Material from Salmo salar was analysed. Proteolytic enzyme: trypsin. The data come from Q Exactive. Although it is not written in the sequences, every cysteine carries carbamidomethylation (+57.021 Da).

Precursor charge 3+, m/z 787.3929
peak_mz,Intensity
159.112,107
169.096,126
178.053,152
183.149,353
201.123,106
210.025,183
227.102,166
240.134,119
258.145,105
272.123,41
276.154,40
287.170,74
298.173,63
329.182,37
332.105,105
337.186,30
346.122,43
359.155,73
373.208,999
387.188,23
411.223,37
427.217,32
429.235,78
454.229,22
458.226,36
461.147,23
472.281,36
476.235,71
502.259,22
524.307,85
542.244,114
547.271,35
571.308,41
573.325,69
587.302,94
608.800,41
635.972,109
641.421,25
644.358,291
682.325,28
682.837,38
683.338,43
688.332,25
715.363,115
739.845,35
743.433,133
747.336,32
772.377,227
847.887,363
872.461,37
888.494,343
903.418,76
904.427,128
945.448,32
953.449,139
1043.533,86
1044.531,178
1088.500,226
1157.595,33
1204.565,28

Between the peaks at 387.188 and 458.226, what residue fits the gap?
The gap is 71.038, which matches alanine (A), residue mass 71.037.

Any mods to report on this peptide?
No modification to report.

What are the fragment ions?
{"y2 +EK": 276.154, "y3 +P": 373.208, "y4 +V": 472.281, "y5 +T": 573.325, "y5²⁺": 287.170, "y6 +A": 644.358, "y7 +V": 743.433, "y8 +E": 872.461, "y10 +GN": 1043.533, "b3 +VSA": 258.145, "b4 +E": 387.188, "b5 +A": 458.226, "b6 +L": 571.308, "b10": 1044.531, "b11 +L": 1157.595, "b2-H2O": 169.096, "b3-H2O": 240.134, "a2": 159.112, "internal AEA": 272.123, "internal TED": 346.122, "internal SAEA": 359.155, "internal TVPE": 427.217, "internal CGNE": 461.147}

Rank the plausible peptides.
VSAEALKTEDLCGNEVATVPEK [0.99]